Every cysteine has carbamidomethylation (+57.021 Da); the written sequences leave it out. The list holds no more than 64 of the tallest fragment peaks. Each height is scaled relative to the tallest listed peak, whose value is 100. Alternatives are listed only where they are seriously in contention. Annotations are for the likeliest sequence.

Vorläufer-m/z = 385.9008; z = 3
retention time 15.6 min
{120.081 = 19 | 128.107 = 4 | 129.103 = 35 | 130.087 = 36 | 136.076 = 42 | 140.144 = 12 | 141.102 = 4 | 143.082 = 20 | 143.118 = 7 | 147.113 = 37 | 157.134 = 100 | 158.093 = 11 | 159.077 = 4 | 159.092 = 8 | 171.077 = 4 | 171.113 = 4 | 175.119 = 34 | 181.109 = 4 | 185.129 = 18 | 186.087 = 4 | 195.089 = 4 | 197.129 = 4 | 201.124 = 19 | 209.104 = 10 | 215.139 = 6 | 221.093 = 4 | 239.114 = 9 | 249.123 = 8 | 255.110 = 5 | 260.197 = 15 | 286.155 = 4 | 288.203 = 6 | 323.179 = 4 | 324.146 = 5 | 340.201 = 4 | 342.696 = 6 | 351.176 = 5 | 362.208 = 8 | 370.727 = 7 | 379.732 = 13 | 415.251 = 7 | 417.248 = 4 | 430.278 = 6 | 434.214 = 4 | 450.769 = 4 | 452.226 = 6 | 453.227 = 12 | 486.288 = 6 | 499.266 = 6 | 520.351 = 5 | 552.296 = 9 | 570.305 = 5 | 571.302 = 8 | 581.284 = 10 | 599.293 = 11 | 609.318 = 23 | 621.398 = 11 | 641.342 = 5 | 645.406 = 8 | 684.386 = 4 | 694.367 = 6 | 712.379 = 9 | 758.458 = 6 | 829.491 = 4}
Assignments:
y1 +K: 147.113
y2 +L: 260.197
y4 +FL: 520.351
y5 +T: 621.398
y6 +H: 758.458
y6^2: 379.732
y7 +A: 829.491
y7^2: 415.251
y8^2 +A: 450.769
y9^2 +A: 486.288
b2 +AI: 185.129
y1-H2O: 129.103
y1-NH3: 130.087
y6-H2O^2: 370.727
a2: 157.134
AAAH internal: 351.176
TFL internal: 362.208
HTFL internal: 499.266
imm(F): 120.081
Sequence: AIAAAHTFLLK [99%]
PTMs: none
Formula: C55H90N14O13
Monoisotopic mass: 1154.6812 Da
Precursor mass error: -0.5 ppm
Bond coverage: 8 of 10
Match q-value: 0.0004
Neutral mass: 1154.681 Da
Stretches of unproven order: A1-I2, F8-L9

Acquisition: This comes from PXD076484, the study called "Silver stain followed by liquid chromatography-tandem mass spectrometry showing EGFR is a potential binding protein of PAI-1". The sample was obtained from Homo sapiens. Sample conditions: strain: Panc-1; material: pancreatic ductal adenocarcinoma cells; treatment: pull-down with bait Flag-PAI-1; extract: anti-Flag immunoprecipitate. Cleavage enzyme: trypsin. Fragmentation was carried out by HCD, with Q Exactive Plus as the instrument.